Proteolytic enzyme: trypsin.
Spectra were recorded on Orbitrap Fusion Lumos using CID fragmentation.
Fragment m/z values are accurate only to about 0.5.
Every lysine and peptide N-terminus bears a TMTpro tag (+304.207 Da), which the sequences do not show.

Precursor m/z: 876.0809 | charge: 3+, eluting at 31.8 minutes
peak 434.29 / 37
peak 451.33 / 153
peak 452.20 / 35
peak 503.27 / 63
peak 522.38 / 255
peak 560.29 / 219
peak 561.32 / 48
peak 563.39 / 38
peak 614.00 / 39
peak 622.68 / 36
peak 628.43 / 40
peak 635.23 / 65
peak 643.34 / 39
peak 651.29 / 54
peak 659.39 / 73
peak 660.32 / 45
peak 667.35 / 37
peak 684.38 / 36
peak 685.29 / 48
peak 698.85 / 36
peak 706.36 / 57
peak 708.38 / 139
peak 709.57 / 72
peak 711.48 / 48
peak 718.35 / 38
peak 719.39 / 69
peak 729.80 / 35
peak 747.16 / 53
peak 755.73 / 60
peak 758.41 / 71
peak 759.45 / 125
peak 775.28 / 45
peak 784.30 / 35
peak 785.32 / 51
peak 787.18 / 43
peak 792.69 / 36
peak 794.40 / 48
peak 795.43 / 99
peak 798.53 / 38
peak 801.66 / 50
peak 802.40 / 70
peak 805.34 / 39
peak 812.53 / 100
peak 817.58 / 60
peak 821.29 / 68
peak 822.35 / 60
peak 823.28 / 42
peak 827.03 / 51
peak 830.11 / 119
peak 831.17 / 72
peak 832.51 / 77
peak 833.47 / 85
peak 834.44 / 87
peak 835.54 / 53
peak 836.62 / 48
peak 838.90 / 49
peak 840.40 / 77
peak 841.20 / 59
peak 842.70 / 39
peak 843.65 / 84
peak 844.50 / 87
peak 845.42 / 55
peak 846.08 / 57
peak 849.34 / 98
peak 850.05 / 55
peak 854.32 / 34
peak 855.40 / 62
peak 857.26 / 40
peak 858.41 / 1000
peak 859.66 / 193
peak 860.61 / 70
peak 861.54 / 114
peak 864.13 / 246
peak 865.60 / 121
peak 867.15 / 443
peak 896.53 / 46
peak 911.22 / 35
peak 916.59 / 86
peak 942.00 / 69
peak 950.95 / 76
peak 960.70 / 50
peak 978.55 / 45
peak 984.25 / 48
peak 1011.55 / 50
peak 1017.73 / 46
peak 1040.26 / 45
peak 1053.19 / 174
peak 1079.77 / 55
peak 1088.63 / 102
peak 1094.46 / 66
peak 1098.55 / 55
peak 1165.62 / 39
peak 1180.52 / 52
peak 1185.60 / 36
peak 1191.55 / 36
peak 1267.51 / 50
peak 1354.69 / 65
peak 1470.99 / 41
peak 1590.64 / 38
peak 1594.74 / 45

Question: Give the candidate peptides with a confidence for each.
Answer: ESNAGAGSSDSSSSSDTSGEAK
Probability correct: 99%

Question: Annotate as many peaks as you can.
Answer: y1 at 451.33; y1 iso1 at 452.20; b2-H2O at 503.27; y2 at 522.38; b4 at 706.36; y4 at 708.38; y4 iso1 at 709.57; y5 at 795.43; b6 at 834.44; b6 iso1 at 835.54; y6 at 896.53; b17²⁺ at 916.59; b8 at 978.55; y7 at 1011.55; b20²⁺ at 1053.19; b21²⁺ at 1088.63; y8 at 1098.55; b10 at 1180.52; y9 at 1185.60; b11 at 1267.51; b12 at 1354.69

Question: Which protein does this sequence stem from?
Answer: Heat shock 70 kDa protein cognate 5 (Hsc70-5, P29845), residues 660 to 681.